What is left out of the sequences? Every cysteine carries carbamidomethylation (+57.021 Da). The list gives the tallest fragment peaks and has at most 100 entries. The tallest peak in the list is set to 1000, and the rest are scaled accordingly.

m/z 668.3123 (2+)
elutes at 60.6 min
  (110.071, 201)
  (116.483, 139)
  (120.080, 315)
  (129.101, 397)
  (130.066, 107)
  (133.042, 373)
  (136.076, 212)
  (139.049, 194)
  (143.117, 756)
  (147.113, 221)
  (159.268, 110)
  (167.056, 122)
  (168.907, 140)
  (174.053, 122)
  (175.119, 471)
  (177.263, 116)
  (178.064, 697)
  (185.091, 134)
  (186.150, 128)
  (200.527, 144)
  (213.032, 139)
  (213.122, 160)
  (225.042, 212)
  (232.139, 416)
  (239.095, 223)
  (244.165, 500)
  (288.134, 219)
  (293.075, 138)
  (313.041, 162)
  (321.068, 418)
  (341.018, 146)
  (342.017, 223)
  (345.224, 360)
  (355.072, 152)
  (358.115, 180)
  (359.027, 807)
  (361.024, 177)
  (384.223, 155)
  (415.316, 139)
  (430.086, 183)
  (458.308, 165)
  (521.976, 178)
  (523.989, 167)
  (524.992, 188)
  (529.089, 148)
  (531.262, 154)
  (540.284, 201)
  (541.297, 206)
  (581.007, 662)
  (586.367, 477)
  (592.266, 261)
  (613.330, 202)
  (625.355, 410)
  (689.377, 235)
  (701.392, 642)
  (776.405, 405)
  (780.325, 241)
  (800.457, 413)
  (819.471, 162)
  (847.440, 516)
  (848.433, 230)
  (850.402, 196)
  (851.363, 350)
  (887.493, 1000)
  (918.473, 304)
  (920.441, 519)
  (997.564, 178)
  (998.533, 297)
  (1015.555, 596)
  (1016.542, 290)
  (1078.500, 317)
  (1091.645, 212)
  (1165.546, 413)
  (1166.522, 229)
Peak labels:
y1 +R	175.119
y2 +G	232.139
y3 +L	345.224
y4 +I	458.308
y5 +Q	586.367
y6 +D	701.392
y7 +V	800.457
y8 +S	887.493
y9 +Q	1015.555
b2 +CC	321.068
y9-NH3	998.533
a1	133.042
a2	293.075
Assignment: CCQSVDQILGR [99%]
Modified residues: only the fixed ones | Explained intensity: 27% | Bonds covered: 9 of 10 | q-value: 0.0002 | Order taken from the database: none

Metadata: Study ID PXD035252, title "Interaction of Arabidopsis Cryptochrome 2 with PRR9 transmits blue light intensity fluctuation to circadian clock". Species: Arabidopsis thaliana. The sample: genotype: PRR9:PRR9-GFP transgenic; material: seedlings; treatment: blue light 40 µmol m-2 s-1; time: 5 h blue light from ZT0 (ZT5); medium: MS medium with 3% sucrose; extract: GFP-Trap immunoprecipitation of PRR9-GFP, on-bead trypsin digest. The peptides come from proteins digested with trypsin. Instrument: Orbitrap Fusion Lumos (fragmentation by HCD).